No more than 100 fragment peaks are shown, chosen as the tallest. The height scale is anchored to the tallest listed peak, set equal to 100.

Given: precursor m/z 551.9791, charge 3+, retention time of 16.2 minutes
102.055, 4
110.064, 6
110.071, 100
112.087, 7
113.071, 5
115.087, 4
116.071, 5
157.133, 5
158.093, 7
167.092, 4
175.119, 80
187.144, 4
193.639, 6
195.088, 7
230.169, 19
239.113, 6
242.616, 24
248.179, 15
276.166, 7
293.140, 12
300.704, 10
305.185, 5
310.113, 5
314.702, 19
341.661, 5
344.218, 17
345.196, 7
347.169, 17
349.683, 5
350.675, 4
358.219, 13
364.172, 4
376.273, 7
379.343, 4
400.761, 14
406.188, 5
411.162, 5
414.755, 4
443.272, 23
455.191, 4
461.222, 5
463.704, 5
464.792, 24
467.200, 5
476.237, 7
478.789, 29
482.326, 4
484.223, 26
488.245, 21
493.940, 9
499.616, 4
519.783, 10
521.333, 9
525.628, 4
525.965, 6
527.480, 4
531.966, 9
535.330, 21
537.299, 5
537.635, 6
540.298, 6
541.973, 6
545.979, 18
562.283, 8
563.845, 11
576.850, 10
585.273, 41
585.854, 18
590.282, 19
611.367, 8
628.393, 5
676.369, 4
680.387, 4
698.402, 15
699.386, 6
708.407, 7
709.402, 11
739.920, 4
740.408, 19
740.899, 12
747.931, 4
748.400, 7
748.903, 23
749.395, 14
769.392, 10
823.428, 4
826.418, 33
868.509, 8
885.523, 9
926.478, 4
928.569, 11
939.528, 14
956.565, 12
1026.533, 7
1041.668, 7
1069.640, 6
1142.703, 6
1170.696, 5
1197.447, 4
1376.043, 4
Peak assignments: 175.12 is y1, 347.17 is y3, 484.22 is y4, 242.62 is y4(2+), 585.27 is y5, 293.14 is y5(2+), 349.68 is y6(2+), 769.39 is y7, 826.42 is y8, 1026.53 is y10, 193.64 is b1(2+), 628.39 is b3, 314.70 is b3(2+), 358.22 is b4(2+), 414.76 is b5(2+), 885.52 is b6, 443.27 is b6(2+), 956.57 is b7, 478.79 is b7(2+), 535.33 is b8(2+), 1170.70 is b9, 585.85 is b9(2+), 740.41 is b12(2+), 158.09 is y1-NH3, 467.20 is y4-NH3, 482.33 is b2-NH3, 611.37 is b3-NH3, 698.40 is b4-NH3, 868.51 is b6-NH3, 576.85 is b9-H2O(2+), 1142.70 is a9, 545.98 is precursor-H2O(3+), 167.09 is int. HG-CO, 195.09 is int. HG, 239.11 is int. TH, 310.11 is int. HGD, 411.16 is int. THGD, 102.06 is Imm-E, 110.07 is Imm-H, 112.09 is Imm-R-NH3, 230.17 is cleaved tag
Hits:
1. [TMT6plex]-RLESLGALTHGDR - 0.99
Mods: a TMT 6/10/11-plex tag on the N-terminus
Theoretical neutral mass: 1652.9161 Da
Backbone bonds with an ion: 10 of 12
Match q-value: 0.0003
Precursor neutral mass: 1652.915 Da
Order not fixed by the main ion series: L2-E3, G11-D12

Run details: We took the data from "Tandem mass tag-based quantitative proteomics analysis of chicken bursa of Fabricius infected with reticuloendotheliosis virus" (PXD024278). This one is from Gallus gallus. The study examines how reticuloendotheliosis virus infection changes the proteome of the chicken bursa of Fabricius over time. Uninfected control chickens were compared with chickens 7, 14, 21 and 28 days after intraperitoneal infection, three chickens per group, using TMT labelling with all groups pooled in each multiplexed set. Sample conditions: strain: specific-pathogen-free chicken; material: bursa of Fabricius; fraction: 8. The proteins underwent trypsin digestion. Fragmentation: HCD; instrument: Q Exactive Plus.